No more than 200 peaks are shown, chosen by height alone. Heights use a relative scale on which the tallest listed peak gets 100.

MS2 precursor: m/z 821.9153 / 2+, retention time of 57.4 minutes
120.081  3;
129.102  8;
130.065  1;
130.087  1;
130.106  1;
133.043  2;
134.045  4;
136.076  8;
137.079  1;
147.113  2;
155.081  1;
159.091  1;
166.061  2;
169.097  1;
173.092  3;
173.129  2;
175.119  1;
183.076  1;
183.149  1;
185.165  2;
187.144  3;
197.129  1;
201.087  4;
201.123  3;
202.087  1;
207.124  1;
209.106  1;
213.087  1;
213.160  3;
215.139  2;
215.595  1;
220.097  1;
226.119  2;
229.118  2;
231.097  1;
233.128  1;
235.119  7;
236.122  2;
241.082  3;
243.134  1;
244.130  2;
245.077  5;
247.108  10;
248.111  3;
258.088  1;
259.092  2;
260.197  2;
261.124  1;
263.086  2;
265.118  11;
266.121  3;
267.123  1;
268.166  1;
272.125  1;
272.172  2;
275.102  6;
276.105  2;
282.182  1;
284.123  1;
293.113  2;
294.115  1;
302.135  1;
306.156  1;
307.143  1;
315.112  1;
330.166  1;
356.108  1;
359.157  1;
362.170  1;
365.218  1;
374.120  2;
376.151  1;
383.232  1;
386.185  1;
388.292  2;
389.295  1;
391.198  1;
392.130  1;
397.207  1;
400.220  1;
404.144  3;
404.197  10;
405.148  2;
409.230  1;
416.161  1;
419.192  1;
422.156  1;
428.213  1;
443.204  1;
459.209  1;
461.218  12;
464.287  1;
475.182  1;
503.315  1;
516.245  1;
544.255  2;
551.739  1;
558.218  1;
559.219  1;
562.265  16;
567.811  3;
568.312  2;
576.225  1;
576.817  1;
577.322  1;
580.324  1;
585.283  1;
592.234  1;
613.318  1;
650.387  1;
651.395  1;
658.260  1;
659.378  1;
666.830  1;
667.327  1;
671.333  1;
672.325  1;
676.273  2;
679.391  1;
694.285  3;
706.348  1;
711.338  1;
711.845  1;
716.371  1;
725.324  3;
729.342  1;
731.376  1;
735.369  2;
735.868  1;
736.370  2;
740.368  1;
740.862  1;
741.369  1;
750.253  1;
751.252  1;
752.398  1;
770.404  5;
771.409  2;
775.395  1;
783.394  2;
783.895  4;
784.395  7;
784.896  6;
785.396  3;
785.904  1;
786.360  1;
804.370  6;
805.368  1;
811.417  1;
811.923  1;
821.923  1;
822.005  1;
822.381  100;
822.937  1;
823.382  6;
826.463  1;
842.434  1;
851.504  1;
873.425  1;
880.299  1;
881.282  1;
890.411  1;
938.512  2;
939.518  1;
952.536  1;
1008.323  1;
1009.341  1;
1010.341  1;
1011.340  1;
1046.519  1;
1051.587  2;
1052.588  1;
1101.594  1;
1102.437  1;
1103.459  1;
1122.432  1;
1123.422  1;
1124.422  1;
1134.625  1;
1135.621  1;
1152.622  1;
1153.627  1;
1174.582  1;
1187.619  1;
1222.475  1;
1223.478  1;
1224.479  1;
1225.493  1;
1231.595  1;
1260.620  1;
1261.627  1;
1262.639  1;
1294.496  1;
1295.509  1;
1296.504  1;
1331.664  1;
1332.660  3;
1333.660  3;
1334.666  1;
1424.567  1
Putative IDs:
1) AEAGVDKVPAITVEED - 99%
Modified residues: none
Elemental formula: C70H115N17O28
Calculated mass: 1641.8097 Da
Precursor error: +3.8 ppm
Backbone bonds with an ion: 11 of 15
Termini: one end was not made by the enzyme
Ion assignments: 134.045 y1, 173.092 a2, 183.076 b2-H2O, 201.087 b2, 244.130 a3, 245.077 y2-H2O, 263.086 y2, 272.125 b3, 374.120 y3-H2O, 392.130 y3, 400.220 a5, 428.213 b5, 567.811 b12-H2O(2+), 568.312 b12-H2O(2+) iso1, 576.817 b12(2+), 577.322 b12(2+) iso1, 671.333 b7, 752.398 b8-H2O, 770.404 b8, 771.409 b8 iso1, 873.425 y8, 938.512 b10, 939.518 b10 iso1, 1051.587 b11, 1052.588 b11 iso1, 1134.625 b12-H2O, 1135.621 b12-H2O iso1, 1152.622 b12, 1153.627 b12 iso1

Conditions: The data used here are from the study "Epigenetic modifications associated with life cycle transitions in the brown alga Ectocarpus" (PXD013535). The sample was prepared from Ectocarpus siliculosus. Recorded for this sample: strain: Ec32; material: histones from isolated nuclei; extract: acid-extracted histones, SDS-PAGE gel band, protease digest. Cleaved with trypsin. Note that the data were acquired on Q Exactive HF-X with HCD fragmentation.